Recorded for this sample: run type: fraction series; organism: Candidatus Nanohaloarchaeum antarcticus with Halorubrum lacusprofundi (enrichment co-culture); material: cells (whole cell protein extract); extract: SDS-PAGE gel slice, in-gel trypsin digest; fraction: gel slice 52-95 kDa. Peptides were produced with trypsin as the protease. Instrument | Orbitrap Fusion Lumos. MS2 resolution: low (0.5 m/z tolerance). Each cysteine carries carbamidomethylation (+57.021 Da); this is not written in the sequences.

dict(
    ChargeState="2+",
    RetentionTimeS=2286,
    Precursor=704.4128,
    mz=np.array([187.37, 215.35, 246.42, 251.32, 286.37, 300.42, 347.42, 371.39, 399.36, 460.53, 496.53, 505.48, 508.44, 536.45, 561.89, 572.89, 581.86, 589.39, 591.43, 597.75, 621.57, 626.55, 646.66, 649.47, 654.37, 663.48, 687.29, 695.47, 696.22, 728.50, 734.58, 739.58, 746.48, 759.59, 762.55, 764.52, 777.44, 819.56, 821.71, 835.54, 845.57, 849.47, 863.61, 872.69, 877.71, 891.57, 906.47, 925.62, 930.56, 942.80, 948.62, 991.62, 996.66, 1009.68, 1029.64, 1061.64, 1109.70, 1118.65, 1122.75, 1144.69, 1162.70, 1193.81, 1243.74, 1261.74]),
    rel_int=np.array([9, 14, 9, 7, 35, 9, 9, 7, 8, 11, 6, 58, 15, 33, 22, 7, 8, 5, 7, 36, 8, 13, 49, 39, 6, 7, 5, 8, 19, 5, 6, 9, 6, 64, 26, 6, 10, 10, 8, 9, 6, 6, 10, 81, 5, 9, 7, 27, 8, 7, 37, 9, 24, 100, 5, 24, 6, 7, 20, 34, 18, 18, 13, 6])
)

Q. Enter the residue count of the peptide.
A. Number of residues: 13.

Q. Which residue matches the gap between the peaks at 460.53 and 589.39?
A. They sit 128.86 apart, and that matches glutamate (E) (residue mass 129.04).

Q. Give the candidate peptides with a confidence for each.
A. DVALHLLGELTVK
P(correct): 99%
Close rivals: none

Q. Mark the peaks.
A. 246.42 (y2), 347.42 (y3), 460.53 (y4), 589.39 (y5), 646.66 (y6), 759.59 (y7), 872.69 (y8), 1009.68 (y9), 505.48 (y9²⁺), 1122.75 (y10), 561.89 (y10²⁺), 1193.81 (y11), 597.75 (y11²⁺), 215.35 (b2), 286.37 (b3), 399.36 (b4), 536.45 (b5), 649.47 (b6), 762.55 (b7), 819.56 (b8), 948.62 (b9), 1061.64 (b10), 1162.70 (b11), 1261.74 (b12), 991.62 (y9-H2O), 496.53 (y9-H2O²⁺), 930.56 (b9-H2O), 1144.69 (b11-H2O), 1243.74 (b12-H2O), 508.44 (a5), 621.57 (a6), 734.58 (a7), 695.47 (precursor-H2O²⁺)

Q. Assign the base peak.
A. mz=1009.68; ion=y9; description=the last 9 residues (HLLGELTVK), charge 1+

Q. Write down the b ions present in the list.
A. b2, b3, b4, b5, b6, b7, b8, b9, b10, b11 and b12.